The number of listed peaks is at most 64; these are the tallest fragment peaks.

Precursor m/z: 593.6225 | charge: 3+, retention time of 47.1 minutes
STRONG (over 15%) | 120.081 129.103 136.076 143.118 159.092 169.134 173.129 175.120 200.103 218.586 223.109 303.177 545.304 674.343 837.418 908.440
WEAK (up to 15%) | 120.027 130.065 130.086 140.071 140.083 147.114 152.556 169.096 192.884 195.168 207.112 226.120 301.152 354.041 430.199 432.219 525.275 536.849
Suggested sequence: ETAQLEAQAYELEQR - 0.99
Elemental formula: C75H119N21O29
Monoisotopic mass: 1777.8483 Da
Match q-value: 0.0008
Measured neutral mass: 1777.846 Da
Annotation:
imm(Y) 136.076
y1 175.120
internal TAQ 301.152
y2 303.177
b4 430.199
y3 432.219
b5-H2O 525.275
y4 545.304
y5 674.343
y6 837.418
y7 908.440

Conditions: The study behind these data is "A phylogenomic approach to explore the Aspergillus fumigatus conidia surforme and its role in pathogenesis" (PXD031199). Experimental condition: material: conidial surface peptides (trypsin shaving); medium: potato dextrose agar. Enzymatic digestion was performed using trypsin. MS instrument: Q Exactive HF.